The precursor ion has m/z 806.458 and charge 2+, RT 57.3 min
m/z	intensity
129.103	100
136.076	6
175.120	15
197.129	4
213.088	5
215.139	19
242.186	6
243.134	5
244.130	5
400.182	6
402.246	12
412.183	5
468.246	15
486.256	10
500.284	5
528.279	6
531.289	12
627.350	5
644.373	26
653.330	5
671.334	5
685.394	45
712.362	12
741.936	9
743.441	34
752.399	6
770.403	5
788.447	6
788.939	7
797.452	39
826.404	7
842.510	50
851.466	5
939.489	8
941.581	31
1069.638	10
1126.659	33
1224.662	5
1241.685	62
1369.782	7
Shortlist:
1. ELKDGQVVVLENLR, firm
Molecular formula: C70H122N20O23
Calculated mass: 1610.8992 Da
Intensity explained: 74%
Source protein: Phosphoglycerate kinase (pgk, Q1D8J0)
Species: Myxococcus xanthus
Observed mass: 1610.901 Da
Order not shown by the fragments: N12-L13
Fragment ions:
175.120 y1+
215.139 a2+
242.186 internal LK
243.134 b2+
244.130 internal KD
400.182 internal DGQV
402.246 y3+
468.246 b4-H2O+
486.256 b4+
531.289 y4+
627.350 y5-NH3+
644.373 y5+
653.330 b6-H2O+
671.334 b6+
685.394 y12++
741.936 y13++
743.441 y6+
752.399 b7-H2O+
770.403 b7+
797.452 precursor-H2O++
842.510 y7+
851.466 b8-H2O+
941.581 y8+
1069.638 y9+
1126.659 y10+
1224.662 y11-NH3+
1241.685 y11+
1369.782 y12+
Further peaks fit a co-eluting peptide: TTPDGTVLNPDDLPR/2 at m/z 805.91, with y4+ 500.284, y6+ 712.362, y7+ 826.404, y8+ 939.489

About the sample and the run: Source species: Myxococcus xanthus DK 1622. Sample details: strain: DK1622 derivative. Protease: trypsin. MS/MS acquired on Q Exactive.